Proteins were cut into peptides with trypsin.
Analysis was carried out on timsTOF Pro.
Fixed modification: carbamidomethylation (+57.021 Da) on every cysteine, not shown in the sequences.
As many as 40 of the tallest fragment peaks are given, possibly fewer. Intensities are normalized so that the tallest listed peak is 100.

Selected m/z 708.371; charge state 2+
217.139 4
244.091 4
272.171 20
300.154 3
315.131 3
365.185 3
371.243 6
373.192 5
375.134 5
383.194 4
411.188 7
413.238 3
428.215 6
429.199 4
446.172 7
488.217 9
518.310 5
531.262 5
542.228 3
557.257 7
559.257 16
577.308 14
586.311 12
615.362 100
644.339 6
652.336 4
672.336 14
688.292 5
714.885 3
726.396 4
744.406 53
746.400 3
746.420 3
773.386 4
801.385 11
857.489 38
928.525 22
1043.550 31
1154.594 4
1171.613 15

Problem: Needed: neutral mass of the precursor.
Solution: First m/z − 1.00728, then × 2: 1414.727 Da.

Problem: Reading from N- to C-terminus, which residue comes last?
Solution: Arginine, symbol R.

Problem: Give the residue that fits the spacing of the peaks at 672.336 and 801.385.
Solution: Spacing 129.049 -> glutamate (E), residue mass 129.043.

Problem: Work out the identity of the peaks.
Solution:
272.17	y2
371.24	y3
518.31	y4
615.36	y5
744.41	y6
857.49	y7
928.53	y8
1043.55	y9
1171.61	y10
586.31	y10++
373.19	b3
488.22	b4
559.26	b5
672.34	b6
801.39	b7
726.40	y6-H2O
1154.59	y10-NH3
577.31	y10-H2O++
542.23	b5-NH3
217.14	a2
531.26	a5
773.39	a7
244.09	internal QD
300.15	internal DAL
315.13	internal QDA
375.13	internal MQD
428.22	internal QDAL
429.20	internal DALE
446.17	internal MQDA

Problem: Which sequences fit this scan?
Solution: {"LMQDALEPFVPR": 0.99}

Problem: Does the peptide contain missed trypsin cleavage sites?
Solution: Zero missed sites.

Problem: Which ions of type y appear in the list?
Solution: y2, y3, y4, y5, y6, y7, y8, y9 and y10.

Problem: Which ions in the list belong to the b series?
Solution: b3, b4, b5, b6 and b7.